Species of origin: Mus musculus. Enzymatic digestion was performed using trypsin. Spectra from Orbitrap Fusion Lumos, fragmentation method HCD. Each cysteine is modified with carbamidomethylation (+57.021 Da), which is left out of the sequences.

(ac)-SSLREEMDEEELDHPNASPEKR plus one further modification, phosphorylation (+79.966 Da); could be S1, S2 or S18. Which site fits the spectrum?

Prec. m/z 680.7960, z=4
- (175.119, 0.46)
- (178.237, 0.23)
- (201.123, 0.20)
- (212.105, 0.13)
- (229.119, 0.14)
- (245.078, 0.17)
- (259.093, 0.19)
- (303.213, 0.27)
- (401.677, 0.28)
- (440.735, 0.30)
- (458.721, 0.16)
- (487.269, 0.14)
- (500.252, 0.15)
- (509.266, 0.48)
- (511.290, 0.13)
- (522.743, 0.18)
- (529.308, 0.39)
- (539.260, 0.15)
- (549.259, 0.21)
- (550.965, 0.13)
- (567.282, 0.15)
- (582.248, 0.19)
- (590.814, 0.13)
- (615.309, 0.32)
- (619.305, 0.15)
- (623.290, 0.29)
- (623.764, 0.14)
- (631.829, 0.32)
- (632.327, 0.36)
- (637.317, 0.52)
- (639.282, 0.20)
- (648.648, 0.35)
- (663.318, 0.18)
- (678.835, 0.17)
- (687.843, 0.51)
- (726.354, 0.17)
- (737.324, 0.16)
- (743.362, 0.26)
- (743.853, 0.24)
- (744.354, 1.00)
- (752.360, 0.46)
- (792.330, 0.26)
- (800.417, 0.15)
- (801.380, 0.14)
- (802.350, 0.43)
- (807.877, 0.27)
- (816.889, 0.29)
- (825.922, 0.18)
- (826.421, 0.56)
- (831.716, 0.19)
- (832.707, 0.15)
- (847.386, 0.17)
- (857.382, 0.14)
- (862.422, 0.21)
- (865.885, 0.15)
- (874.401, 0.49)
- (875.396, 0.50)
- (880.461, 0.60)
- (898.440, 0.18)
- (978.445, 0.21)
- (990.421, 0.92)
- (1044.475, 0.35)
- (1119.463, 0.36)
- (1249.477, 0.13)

The modified site is S18, giving (ac)-SSLREEMDEEELDHPNAS(ph)PEKR. S18, not S2, is consistent with b6 at 744.354, b7 at 875.396 and b8 at 990.421. Checked against b6 at 744.354, b7 at 875.396 and b8 at 990.421: S18 fits, no fit for S1.

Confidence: firm
Labelled peaks:
  175.119 y1
  303.213 y2
  529.308 y4
  978.445 y8
  865.885 y14++
  615.309 b5
  744.354 b6
  875.396 b7
  990.421 b8
  1119.463 b9
  511.290 y4-H2O
  880.461 y8-H3PO4
  440.735 y8-H3PO4++
  509.266 y9-H3PO4++
  687.843 y12-H3PO4++
  752.360 y13-H3PO4++
  816.889 y14-H3PO4++
  874.401 y15-H3PO4++
  726.354 b6-H2O
  857.382 b7-H2O
  201.123 int(SL)
  212.105 int(PN)
  229.119 int(LD)
  245.078 int(DE)
  259.093 int(EE)